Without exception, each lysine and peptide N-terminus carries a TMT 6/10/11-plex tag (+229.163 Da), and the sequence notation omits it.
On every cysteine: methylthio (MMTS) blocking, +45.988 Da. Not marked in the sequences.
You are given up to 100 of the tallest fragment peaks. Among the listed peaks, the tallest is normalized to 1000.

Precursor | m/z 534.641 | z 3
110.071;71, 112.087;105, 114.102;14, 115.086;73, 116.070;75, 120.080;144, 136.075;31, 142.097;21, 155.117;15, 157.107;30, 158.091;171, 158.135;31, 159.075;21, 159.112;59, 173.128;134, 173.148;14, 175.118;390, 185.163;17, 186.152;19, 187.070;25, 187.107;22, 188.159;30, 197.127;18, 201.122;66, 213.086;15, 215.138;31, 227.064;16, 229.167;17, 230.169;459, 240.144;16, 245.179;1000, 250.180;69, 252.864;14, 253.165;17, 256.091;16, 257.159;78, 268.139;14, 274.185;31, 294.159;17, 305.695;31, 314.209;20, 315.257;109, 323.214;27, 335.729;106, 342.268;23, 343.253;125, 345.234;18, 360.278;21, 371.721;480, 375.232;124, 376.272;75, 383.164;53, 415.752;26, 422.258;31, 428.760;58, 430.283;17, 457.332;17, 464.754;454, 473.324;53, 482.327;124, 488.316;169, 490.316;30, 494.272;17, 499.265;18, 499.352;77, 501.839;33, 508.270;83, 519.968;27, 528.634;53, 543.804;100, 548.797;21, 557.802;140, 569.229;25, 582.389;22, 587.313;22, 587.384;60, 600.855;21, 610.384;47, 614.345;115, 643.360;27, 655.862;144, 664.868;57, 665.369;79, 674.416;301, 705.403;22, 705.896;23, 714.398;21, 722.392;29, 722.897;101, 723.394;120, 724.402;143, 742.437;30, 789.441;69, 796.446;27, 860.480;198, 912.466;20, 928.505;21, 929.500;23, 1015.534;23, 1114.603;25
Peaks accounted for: 175.118 -> y1 +R, 274.185 -> y2 +V, 375.232 -> y3 +T, 488.316 -> y4 +I, 587.384 -> y5 +V, 674.416 -> y6 +S, 789.441 -> y7 +D, 860.480 -> y8 +A, 343.253 -> b1 +I, 499.352 -> b2 +R, 250.180 -> b2++, 314.209 -> b3++ +Q, 742.437 -> b4 +D, 371.721 -> b4++, 928.505 -> b6 +AD, 464.754 -> b6++, 1015.534 -> b7 +S, 508.270 -> b7++, 1114.603 -> b8 +V, 557.802 -> b8++, 614.345 -> b9++ +I, 664.868 -> b10++ +T, 714.398 -> b11++ +V, 157.107 -> y1-H2O, 158.091 -> y1-NH3, 257.159 -> y2-NH3, 482.327 -> b2-NH3, 610.384 -> b3-NH3, 305.695 -> b3-NH3++, 796.446 -> b5-NH3, 499.265 -> b7-H2O++, 548.797 -> b8-H2O++, 655.862 -> b10-H2O++, 705.403 -> b11-H2O++, 705.896 -> b11-NH3++, 315.257 -> a1, 528.634 -> precursor-H2O+++, 159.075 -> int(DA-CO), 159.112 -> int(SV-CO), 173.128 -> int(TV-CO), 187.070 -> int(DA), 187.107 -> int(SV), 197.127 -> int(IT-H2O), 201.122 -> int(TV), 215.138 -> int(IT), 112.087 -> R-NH3 immonium, 230.169 -> whole tag, 665.369 -> b10++ 13C, 929.500 -> b6 13C
Suggested sequence: IRQDADSVITVR
Posterior probability: 0.99
Modified residues: only the fixed ones; Share of listed intensity explained: 63%; Backbone bonds with an ion: 11 of 11

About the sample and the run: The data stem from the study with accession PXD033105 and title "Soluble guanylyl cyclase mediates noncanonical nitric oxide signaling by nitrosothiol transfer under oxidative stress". The study covers Mus musculus and Rattus norvegicus. The enzyme used for digestion was trypsin. MS used: Q Exactive HF.